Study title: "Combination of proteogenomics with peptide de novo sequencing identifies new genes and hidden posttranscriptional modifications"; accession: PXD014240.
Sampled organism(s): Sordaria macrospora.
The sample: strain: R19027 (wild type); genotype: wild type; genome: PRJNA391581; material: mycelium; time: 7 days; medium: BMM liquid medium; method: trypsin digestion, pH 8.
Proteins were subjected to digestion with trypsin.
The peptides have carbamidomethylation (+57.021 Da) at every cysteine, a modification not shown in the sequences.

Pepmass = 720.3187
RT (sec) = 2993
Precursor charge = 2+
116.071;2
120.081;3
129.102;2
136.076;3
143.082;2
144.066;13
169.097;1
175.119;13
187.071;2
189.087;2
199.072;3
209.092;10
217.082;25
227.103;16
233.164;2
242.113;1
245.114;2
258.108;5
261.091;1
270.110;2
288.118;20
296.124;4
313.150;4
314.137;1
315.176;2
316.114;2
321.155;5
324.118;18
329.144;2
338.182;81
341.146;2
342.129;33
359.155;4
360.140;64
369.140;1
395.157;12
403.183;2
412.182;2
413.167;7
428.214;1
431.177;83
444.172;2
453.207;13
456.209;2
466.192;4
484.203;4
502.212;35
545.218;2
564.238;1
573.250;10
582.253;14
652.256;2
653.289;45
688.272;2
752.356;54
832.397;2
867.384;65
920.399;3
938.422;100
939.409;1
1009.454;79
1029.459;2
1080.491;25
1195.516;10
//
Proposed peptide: [+42.0106]-TTDAAADVAEDYR [99%]
PTMs: acetylation on the N-terminus; Chemical formula: C59H90N16O26; Mass error: +1.1 ppm; Intensity explained: 91%; Backbone bonds with an ion: 12 of 12; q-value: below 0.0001; Protein match: CID domain-containing protein (SMACR_02403, A0A8S8ZCS4); Protein's organism: Sordaria macrospora; Observed mass: 1438.623 Da; Stretches of unproven order: none
Fragment assignments:
116.071 → a1
136.076 → Imm-Y
143.082 → int. AA
144.066 → b1
175.119 → y1
187.071 → int. DA
189.087 → int. TD-CO
199.072 → int. TD-H2O
217.082 → int. TD
227.103 → b2-H2O
245.114 → b2
258.108 → int. DAA
270.110 → int. TDA-H2O
288.118 → int. TDA
316.114 → int. AED
321.155 → y2-NH3
329.144 → int. DAAA
338.182 → y2
342.129 → b3-H2O
359.155 → int. TDAA
360.140 → b3
403.183 → a4
413.167 → b4-H2O
431.177 → b4
453.207 → y3
484.203 → b5-H2O
502.212 → b5
564.238 → y4-H2O
573.250 → b6
582.253 → y4
653.289 → y5
688.272 → b7
752.356 → y6
867.384 → y7
920.399 → y8-H2O
938.422 → y8
1009.454 → y9
1080.491 → y10
1195.516 → y11